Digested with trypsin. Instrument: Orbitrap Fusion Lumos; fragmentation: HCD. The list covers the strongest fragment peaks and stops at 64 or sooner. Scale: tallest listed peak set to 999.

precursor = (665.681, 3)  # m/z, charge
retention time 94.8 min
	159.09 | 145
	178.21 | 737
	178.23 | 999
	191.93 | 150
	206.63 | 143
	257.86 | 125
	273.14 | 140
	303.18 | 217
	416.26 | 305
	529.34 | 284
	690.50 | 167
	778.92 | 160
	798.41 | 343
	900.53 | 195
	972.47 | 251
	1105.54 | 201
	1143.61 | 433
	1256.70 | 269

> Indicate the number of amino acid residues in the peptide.
The peptide is 15 residues long.

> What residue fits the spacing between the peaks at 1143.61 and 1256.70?
The peaks are 113.09 apart, matching leucine or isoleucine (L/I) with residue mass 113.08.

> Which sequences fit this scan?
(-17.03)-QDVLNWLNEEK(+114.04)IIQR
Probability correct: 0.99
Alternatives: n/a

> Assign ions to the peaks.
imm(W) (159.09) | y2 (303.18) | y3 (416.26) | y4 (529.34) | y11²⁺ (778.92) | y6 (900.53) | y8 (1143.61) | y9 (1256.70)

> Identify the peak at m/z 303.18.
At m/z 303.18 the ion is y2, which denotes the last 2 residues (QR), charge 1+.

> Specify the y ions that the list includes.
y2, y3, y4, y6, y8, y9 and y11.

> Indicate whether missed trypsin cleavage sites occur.
Zero.